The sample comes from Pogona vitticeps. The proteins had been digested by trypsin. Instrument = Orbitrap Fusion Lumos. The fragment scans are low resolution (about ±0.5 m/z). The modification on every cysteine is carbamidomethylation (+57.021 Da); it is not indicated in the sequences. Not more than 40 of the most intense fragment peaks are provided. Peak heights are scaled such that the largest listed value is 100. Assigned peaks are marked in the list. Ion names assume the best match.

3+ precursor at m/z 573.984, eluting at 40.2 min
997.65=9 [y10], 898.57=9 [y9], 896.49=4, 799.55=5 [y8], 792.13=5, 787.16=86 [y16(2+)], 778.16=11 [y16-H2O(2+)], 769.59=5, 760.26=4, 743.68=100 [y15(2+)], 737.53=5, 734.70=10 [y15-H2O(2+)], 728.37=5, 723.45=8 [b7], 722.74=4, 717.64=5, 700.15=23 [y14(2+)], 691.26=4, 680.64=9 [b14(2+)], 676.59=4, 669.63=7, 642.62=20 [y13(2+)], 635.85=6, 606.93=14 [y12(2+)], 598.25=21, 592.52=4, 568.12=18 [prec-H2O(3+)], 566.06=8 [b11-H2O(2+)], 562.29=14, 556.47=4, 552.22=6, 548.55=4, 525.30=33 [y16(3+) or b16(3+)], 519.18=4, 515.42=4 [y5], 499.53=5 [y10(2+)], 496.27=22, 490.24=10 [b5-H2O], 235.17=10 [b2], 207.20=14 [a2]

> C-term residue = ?
The residue is lysine (K).

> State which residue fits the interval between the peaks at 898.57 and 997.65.
Difference 99.08, in line with valine (V) (residue mass 99.07).

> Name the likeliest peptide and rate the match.
FSSDASKVVARGPGLTK
Confidence in the match: almost certain

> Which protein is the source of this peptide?
Filamin-C isoform X1 (FLNC, A0ABM5GLI9), residues 2639 to 2655.

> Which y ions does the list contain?
y5, y8, y9, y10, y12, y13, y14, y15 and y16.